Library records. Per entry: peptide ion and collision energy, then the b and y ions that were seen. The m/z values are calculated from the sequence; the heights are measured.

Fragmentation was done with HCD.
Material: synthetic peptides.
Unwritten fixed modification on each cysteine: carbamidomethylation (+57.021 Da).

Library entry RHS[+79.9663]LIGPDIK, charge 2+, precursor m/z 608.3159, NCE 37
147.113=83.0 [y1]
260.197=100.0 [y2]
294.167=40.0 [b2]
372.681=5.0 [b6^2]
375.224=4.0 [y3]
472.277=14.0 [y4]
478.721=8.0 [b8^2]
529.298=29.0 [y5]
642.382=5.0 [y6]
687.334=15.0 [b5]
744.355=11.0 [b6]
755.466=3.0 [y7]
956.435=22.0 [b8]

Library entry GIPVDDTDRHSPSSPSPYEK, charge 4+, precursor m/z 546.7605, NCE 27
147.113=3.0 [y1]
171.113=9.0 [b2]
268.639=3.0 [y4^2]
276.155=2.0 [y2]
312.155=1.0 [y5^2]
360.682=13.0 [y6^2]
404.198=2.0 [y7^2]
439.219=1.0 [y3]
496.240=5.0 [y9^2]
529.918=1.0 [y14^3]
536.271=12.0 [y4]
539.756=2.0 [y10^2]
606.603=2.0 [y16^3]
623.304=4.0 [y5]
639.626=3.0 [y17^3]
671.976=100.0 [y18^3]
679.976=5.0 [b19^3]
720.356=15.0 [y6]
794.374=3.0 [y14^2]
807.388=3.0 [y7]
851.887=2.0 [y15^2]
894.420=2.0 [y8]
909.400=15.0 [y16^2]
958.935=5.0 [y17^2]
991.473=5.0 [y9]

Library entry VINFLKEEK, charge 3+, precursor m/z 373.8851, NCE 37
147.113=60.6 [y1]
213.160=16.7 [b2]
276.155=57.6 [y2]
323.692=3.0 [y5^2]
327.203=9.1 [b3]
397.226=12.1 [y6^2]
405.198=74.2 [y3]
454.248=4.5 [y7^2]
487.271=1.5 [b8^2]
533.293=100.0 [y4]
646.377=72.7 [y5]
793.445=31.8 [y6]
907.488=18.2 [y7]

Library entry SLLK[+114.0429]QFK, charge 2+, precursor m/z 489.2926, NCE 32
147.113=11.0 [y1]
201.123=40.0 [b2]
294.181=13.0 [y2]
314.207=3.0 [b3]
389.235=18.0 [y5^2]
422.240=20.0 [y3]
445.777=5.0 [y6^2]
556.345=1.0 [b4]
664.378=61.0 [y4]
684.404=1.0 [b5]
777.462=100.0 [y5]
890.546=2.0 [y6]

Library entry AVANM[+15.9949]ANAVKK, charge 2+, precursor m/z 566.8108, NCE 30
147.113=19.0 [y1]
171.113=66.0 [b2]
242.150=15.0 [b3]
275.208=25.0 [y2]
356.193=7.0 [b4]
374.276=7.0 [y3]
389.218=6.0 [y7^2]
445.313=7.0 [y4]
446.239=30.0 [y8^2]
481.758=100.0 [y9^2]
503.228=6.0 [b5]
531.292=17.0 [y10^2]
559.356=10.0 [y5]
630.393=25.0 [y6]
688.308=5.0 [b7]
759.345=5.0 [b8]
777.429=18.0 [y7]
858.414=5.0 [b9]
891.472=23.0 [y8]
962.509=54.0 [y9]

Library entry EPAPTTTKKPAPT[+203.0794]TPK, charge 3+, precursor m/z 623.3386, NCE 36
147.113=7.0 [y1]
227.103=4.0 [b2]
244.166=100.0 [y2]
345.213=10.0 [y3]
585.840=12.0 [y9^2]
636.364=11.0 [y10^2]
746.393=12.0 [y5]
914.483=15.0 [y7]
1271.721=5.0 [y10]

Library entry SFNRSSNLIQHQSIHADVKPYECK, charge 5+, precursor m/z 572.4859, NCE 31
147.113=20.0 [y1]
235.108=10.0 [b2]
307.143=41.0 [y2]
348.655=31.0 [y5^2]
349.151=14.0 [b3]
397.183=8.0 [b7^2]
412.702=8.0 [y6^2]
416.201=10.0 [y10^3]
436.186=9.0 [y3]
453.725=15.0 [b8^2]
462.236=17.0 [y7^2]
505.252=7.0 [b4]
519.750=4.0 [y8^2]
555.268=24.0 [y9^2]
571.279=37.0 [y14^3]
592.284=9.0 [b5]
599.249=13.0 [y4]
613.965=4.0 [y15^3]
623.798=23.0 [y10^2]
642.826=4.0 [b11^2]
645.986=30.0 [b17^3]
651.660=13.0 [y16^3]
679.008=3.0 [b18^3]
679.316=14.0 [b6]
689.354=11.0 [y17^3]
696.302=100.0 [y5]
706.855=7.0 [b12^2]
723.856=10.0 [y12^2]
750.371=10.0 [b13^2]
787.885=16.0 [y13^2]
793.359=65.0 [b7]
806.913=4.0 [b14^2]
808.412=5.0 [b21^3]
824.397=15.0 [y6]
851.426=11.0 [b22^3]
856.415=13.0 [y14^2]
875.443=3.0 [b15^2]
906.443=45.0 [b8]
920.444=4.0 [y15^2]
923.466=7.0 [y7]
924.461=6.0 [y23^3]
968.475=5.0 [b17^2]
1019.527=10.0 [b9]
1038.492=7.0 [y8]
1109.530=7.0 [y9]
1147.585=6.0 [b10]
1284.644=3.0 [b11]